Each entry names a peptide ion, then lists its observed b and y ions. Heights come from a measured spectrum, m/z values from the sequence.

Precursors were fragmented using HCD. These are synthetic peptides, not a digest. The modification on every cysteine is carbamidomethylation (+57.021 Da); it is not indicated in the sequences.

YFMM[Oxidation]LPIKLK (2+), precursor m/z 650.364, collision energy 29
1153.615	900 [b(9)]
1136.657	1400 [y(9)]
1040.531	200 [b(8)]
989.589	10000 [y(8)]
912.436	600 [b(7)]
858.548	4900 [y(7)]
799.352	200 [b(6)]
711.513	4600 [y(6)]
702.299	1700 [b(5)]
598.429	9502 [y(5)]
589.215	2200 [b(4)]
568.832	5000 [y(9)++]
501.376	200 [y(4)]
495.298	7500 [y(8)++]
442.180	1801 [b(3)]
429.778	500 [y(7)++]
388.292	2300 [y(3)]
311.139	7998 [b(2)]
260.197	2600 [y(2)]
147.113	3101 [y(1)]

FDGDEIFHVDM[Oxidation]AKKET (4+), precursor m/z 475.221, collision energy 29
1074.525	400 [y(9)]
937.466	1100 [y(8)]
838.398	900 [y(7)]
825.385	400 [b(14)++]
818.388	900 [y(14)++]
789.877	1899 [y(13)++]
732.364	3701 [y(12)++]
723.371	2500 [y(6)]
677.278	200 [b(6)]
667.842	4299 [y(11)++]
611.300	10000 [y(10)++]
588.254	200 [b(10)++]
584.270	3999 [y(15)+++]
576.335	900 [y(5)]
564.194	400 [b(5)]
545.928	6201 [y(14)+++]
537.766	7500 [y(9)++]
526.920	2300 [y(13)+++]
505.298	700 [y(4)]
488.578	1700 [y(12)+++]
469.237	2000 [y(8)++]
445.564	600 [y(11)+++]
435.151	400 [b(4)]
419.702	1000 [y(7)++]
407.869	1000 [y(10)+++]
377.203	2900 [y(3)]
362.189	1700 [y(6)++]
358.846	800 [y(9)+++]
320.124	500 [b(3)]
288.671	300 [y(5)++]
263.103	6099 [b(2)]
249.108	400 [y(2)]
120.066	3101 [y(1)]

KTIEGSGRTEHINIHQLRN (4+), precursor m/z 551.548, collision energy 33
1007.574	877 [y(8)]
930.975	6320 [y(16)++]
894.490	2984 [y(7)]
866.453	2457 [y(15)++]
780.448	2457 [y(6)]
768.910	702 [b(14)++]
712.368	2457 [b(13)++]
692.363	10000 [y(18)+++]
673.352	526 [b(7)]
667.363	6320 [y(5)]
658.680	8599 [y(17)+++]
655.347	1229 [b(12)++]
637.342	526 [y(10)++]
620.986	5617 [y(16)+++]
598.805	3685 [b(11)++]
577.971	4036 [y(15)+++]
572.820	1053 [y(9)++]
558.964	526 [y(14)+++]
558.629	526 [b(15)+++]
530.305	5266 [y(4)]
504.291	1754 [y(8)++]
475.248	2281 [b(13)+++]
447.749	1754 [y(7)++]
402.246	1754 [y(3)]
390.727	1229 [y(6)++]
343.234	351 [b(3)]
334.185	3685 [y(5)++]
289.162	702 [y(2)]
230.150	702 [b(2)]
133.061	2633 [y(1)]

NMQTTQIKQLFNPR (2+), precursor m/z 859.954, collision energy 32
1473.817	2000 [y(12)]
1447.736	500 [b(12)]
1345.759	6499 [y(11)]
1244.711	5898 [y(10)]
1143.663	5098 [y(9)]
1073.541	900 [b(9)]
1015.605	5898 [y(8)]
902.521	10000 [y(7)]
817.387	700 [b(7)]
802.932	1700 [y(13)++]
774.426	6401 [y(6)]
737.412	1600 [y(12)++]
704.303	700 [b(6)]
673.383	1899 [y(11)++]
646.367	3701 [y(5)]
622.859	1300 [y(10)++]
576.245	400 [b(5)]
533.283	2900 [y(4)]
475.197	1500 [b(4)]
386.215	2600 [y(3)]
374.149	3799 [b(3)]
272.172	3799 [y(2)]
246.091	2400 [b(2)]
175.119	1000 [y(1)]

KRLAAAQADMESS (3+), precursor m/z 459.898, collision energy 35
1056.562	200 [b(10)]
925.521	1600 [b(9)]
810.494	300 [b(8)]
739.457	600 [b(7)]
636.822	200 [b(12)++]
611.399	1000 [b(6)]
593.306	900 [b(11)++]
540.362	800 [b(5)]
528.785	1200 [b(10)++]
469.325	500 [b(4)]
463.264	10000 [b(9)++]
405.751	900 [b(8)++]
370.232	1500 [b(7)++]
306.203	700 [b(6)++]
285.203	200 [b(2)]
270.684	400 [b(5)++]
193.082	6001 [y(2)]
106.050	6802 [y(1)]

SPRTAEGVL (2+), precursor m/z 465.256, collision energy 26
798.410	9502 [b(8)]
699.342	10000 [b(7)]
642.321	1400 [b(6)]
513.278	400 [b(5)]
442.241	100 [b(4)]
399.709	900 [b(8)++]
350.175	1300 [b(7)++]
321.664	200 [b(6)++]
231.170	500 [y(2)]
132.102	5898 [y(1)]

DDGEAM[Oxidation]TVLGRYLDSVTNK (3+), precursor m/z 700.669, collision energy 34
1265.685	900 [y(11)]
1152.601	1300 [y(10)]
935.472	2900 [y(17)++]
906.962	600 [y(16)++]
842.440	7100 [y(15)++]
806.922	4299 [y(14)++]
776.415	900 [y(7)]
733.404	7402 [y(13)++]
682.880	4399 [y(12)++]
663.331	2200 [y(6)]
633.346	7002 [y(11)++]
576.804	5400 [y(10)++]
548.304	5200 [y(5)]
488.162	700 [b(5)]
461.272	900 [y(4)]
417.125	2000 [b(4)]
362.203	6899 [y(3)]
288.083	7402 [b(3)]
261.156	6099 [y(2)]
231.061	10000 [b(2)]
147.113	6802 [y(1)]